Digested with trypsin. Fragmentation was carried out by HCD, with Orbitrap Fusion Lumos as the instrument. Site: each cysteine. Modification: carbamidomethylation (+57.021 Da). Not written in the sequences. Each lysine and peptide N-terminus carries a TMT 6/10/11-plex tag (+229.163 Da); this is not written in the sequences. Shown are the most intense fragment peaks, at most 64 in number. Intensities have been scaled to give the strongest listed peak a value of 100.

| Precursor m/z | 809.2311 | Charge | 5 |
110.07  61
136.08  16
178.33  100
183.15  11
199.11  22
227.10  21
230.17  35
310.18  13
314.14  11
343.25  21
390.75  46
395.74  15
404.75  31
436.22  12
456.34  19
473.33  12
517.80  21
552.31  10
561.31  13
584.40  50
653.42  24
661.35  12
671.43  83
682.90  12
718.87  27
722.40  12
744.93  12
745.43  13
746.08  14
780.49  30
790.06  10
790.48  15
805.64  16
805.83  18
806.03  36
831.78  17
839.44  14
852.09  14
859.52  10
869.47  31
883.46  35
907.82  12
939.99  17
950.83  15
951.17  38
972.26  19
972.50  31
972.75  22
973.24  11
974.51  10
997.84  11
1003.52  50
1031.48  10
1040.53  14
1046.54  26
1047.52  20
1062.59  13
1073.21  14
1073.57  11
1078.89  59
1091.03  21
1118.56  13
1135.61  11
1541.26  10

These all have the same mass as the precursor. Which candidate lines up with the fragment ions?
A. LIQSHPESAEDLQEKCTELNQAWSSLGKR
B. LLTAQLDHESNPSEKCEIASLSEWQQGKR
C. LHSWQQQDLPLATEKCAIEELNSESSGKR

Answer: A (LIQSHPESAEDLQEKCTELNQAWSSLGKR). Compare the matched b and y ions: 21 for A, 3 for B and 1 for C.

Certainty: 0.99
Peak assignments:
* 744.93 = y11++
* 939.99 = y14++
* 746.08 = y15+++
* 831.78 = y17+++
* 869.47 = y18+++
* 907.82 = y19+++
* 950.83 = y20+++
* 974.51 = y21+++
* 1003.52 = y22+++
* 1046.54 = y23+++
* 1078.89 = y24+++
* 343.25 = b1
* 456.34 = b2
* 584.40 = b3
* 671.43 = b4
* 404.75 = b5++
* 517.80 = b7++
* 561.31 = b8++
* 661.35 = b10++
* 718.87 = b11++
* 839.44 = b13++
* 859.52 = y6-NH3
* 653.42 = b4-H2O
* 790.48 = b5-H2O
* 395.74 = b5-H2O++
* 552.31 = b8-H2O++
* 805.64 = p-H2O^5
* 805.83 = p-NH3^5
* 199.11 = internal-PE-CO
* 227.10 = internal-PE
* 314.14 = internal-PES
* 110.07 = H immonium
* 230.17 = intact tag
* 745.43 = y11++ isotope
* 806.03 = p-NH3^5 isotope
* 951.17 = y20+++ isotope